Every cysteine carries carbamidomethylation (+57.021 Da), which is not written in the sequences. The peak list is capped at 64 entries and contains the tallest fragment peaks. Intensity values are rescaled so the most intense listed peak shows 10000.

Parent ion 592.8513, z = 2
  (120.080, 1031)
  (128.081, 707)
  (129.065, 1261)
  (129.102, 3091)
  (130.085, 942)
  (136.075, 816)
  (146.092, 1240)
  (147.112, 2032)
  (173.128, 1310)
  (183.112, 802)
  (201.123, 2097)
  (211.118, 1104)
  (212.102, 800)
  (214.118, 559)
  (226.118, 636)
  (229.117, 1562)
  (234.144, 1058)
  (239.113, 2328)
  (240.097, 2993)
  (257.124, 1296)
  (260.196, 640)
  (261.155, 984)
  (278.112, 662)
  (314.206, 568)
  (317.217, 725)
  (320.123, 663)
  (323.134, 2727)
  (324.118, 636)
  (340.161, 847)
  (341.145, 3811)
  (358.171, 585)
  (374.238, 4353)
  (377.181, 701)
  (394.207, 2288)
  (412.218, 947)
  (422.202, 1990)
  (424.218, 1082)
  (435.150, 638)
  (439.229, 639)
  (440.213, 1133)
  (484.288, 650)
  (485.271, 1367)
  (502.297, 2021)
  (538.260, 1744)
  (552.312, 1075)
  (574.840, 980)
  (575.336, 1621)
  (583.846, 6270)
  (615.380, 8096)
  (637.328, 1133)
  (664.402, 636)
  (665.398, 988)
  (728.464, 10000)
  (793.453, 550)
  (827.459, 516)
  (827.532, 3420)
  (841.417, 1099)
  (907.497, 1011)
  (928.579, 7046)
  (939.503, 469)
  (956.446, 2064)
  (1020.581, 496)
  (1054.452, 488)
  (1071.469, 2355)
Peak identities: 147.112 y1 +K | 260.196 y2 +L | 317.217 y3 +G | 374.238 y4 +G | 502.297 y5 +Q | 615.380 y6 +L | 728.464 y7 +I | 827.532 y8 +V | 928.579 y9 +T | 257.124 b2 +QQ | 358.171 b3 +T | 129.102 y1-H2O | 130.085 y1-NH3 | 485.271 y5-NH3 | 239.113 b2-H2O | 240.097 b2-NH3 | 340.161 b3-H2O | 341.145 b3-NH3 | 439.229 b4-H2O | 440.213 b4-NH3 | 552.312 b5-H2O | 665.398 b6-H2O | 793.453 b7-H2O | 907.497 b9-H2O | 1020.581 b10-H2O | 583.846 precursor-H2O++ | 173.128 int TV-CO | 183.112 int TV-H2O | 201.123 int TV | 314.206 int TVI
Suggested sequence: QQTVILQGGLK, 99%
Modified residues: none | Chemical formula: C52H93N15O16 | Calculated monoisotopic mass: 1183.6925 Da | Mass error: -3.7 ppm | Matched intensity: 66% | Source protein: SusC-like TonB-dependent receptor (Fjoh_3525, A5FE36)

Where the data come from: The analysed material came from Flavobacterium johnsoniae UW101. Sample conditions: strain: UW101; extract: SDS-PAGE gel bands, trypsin digest. The proteins were cleaved with trypsin. The mass spectrometer was Orbitrap Fusion Lumos.